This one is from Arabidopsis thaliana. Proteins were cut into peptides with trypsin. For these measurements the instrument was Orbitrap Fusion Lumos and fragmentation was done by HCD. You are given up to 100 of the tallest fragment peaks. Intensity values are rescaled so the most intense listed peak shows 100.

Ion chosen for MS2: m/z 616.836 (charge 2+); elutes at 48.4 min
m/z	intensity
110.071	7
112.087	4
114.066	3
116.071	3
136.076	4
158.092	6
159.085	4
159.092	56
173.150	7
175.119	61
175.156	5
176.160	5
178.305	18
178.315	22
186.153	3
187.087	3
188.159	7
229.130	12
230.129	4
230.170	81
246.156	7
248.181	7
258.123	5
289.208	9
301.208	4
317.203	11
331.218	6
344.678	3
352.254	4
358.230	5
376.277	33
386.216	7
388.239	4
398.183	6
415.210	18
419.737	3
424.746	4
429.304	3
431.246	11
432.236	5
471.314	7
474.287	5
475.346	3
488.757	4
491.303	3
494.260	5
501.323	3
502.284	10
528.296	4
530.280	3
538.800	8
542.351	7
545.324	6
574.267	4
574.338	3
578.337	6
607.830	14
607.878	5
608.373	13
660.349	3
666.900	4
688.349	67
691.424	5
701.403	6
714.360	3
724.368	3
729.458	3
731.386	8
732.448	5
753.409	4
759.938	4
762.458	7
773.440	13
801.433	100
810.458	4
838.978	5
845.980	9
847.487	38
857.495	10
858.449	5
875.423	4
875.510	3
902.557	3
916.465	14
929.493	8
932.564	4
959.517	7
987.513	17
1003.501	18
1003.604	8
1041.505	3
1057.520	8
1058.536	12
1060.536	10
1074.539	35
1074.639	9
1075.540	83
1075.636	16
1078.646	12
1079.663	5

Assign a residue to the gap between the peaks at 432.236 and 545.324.
Observed difference: 113.088. Matching residue: leucine or isoleucine (L/I). Residue mass: 113.084.

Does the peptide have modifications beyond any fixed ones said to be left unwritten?
Yes, this peptide has a TMT 6/10/11-plex tag on the N-terminus.

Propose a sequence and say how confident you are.
(+229.16)-SNADALWAR
Estimated confidence: 98%
Alternatives: none in contention

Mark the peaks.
[(175.119, "y(1)"), (246.156, "y(2)"), (432.236, "y(3)"), (545.324, "y(4)"), (731.386, "y(6)"), (916.465, "y(8)"), (317.203, "b(1)"), (431.246, "b(2)"), (502.284, "b(3)"), (688.349, "b(5)"), (801.433, "b(6)"), (987.513, "b(7)"), (158.092, "y(1)-NH3"), (229.130, "y(2)-NH3"), (415.210, "y(3)-NH3"), (528.296, "y(4)-NH3"), (714.360, "y(6)-NH3"), (289.208, "a(1)"), (474.287, "a(3)"), (660.349, "a(5)"), (773.440, "a(6)"), (959.517, "a(7)"), (607.830, "precursor-H2O 2+"), (112.087, "Imm-R-NH3"), (159.092, "Imm-W"), (230.170, "intact tag")]

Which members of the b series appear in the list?
b1, b2, b3, b5, b6 and b7.

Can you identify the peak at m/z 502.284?
The signal at m/z 502.284 corresponds to b(3), namely the first 3 residues (SNA), charge 1+.

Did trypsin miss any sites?
None.

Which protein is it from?
Enhancer of mRNA-decapping protein 4 (VCS, Q9LTT8), residues 972 to 980 (shared; other genes: 3).